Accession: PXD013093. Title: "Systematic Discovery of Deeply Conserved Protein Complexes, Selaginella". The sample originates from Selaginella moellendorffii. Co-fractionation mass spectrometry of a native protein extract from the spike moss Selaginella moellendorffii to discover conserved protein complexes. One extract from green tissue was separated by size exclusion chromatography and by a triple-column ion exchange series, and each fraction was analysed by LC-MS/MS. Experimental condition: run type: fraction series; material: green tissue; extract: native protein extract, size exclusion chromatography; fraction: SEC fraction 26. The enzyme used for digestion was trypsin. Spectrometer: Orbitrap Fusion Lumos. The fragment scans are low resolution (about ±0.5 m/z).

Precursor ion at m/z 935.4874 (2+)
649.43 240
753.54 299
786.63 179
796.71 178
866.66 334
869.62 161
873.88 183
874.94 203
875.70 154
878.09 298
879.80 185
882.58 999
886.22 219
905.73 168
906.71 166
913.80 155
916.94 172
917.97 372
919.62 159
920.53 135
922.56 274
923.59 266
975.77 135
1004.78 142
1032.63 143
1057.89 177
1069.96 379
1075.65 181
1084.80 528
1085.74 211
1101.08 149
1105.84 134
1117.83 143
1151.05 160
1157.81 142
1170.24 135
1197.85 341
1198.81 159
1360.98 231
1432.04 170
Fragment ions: 1084.80 -> y9, 1197.85 -> y10, 866.66 -> y7, 753.54 -> y6, 1360.98 -> y11, 886.22 -> y15^2, 1085.74 -> y9 M+1, 786.63 -> b7, 1432.04 -> y12, 905.73 -> a8, 1198.81 -> y10 M+1, 919.62 -> y8-H2O, 1117.83 -> b10, 1004.78 -> b9
Candidate: VPLEAYIFALFDENTK
Match probability: 90%
Not ruled out: n/a
Molecular formula: C89H132N18O26 | Calculated monoisotopic mass: 1868.9560 Da | Matched intensity: 36% | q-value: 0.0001 | Order taken from the database: P2-E4, F8-A9, F11-K16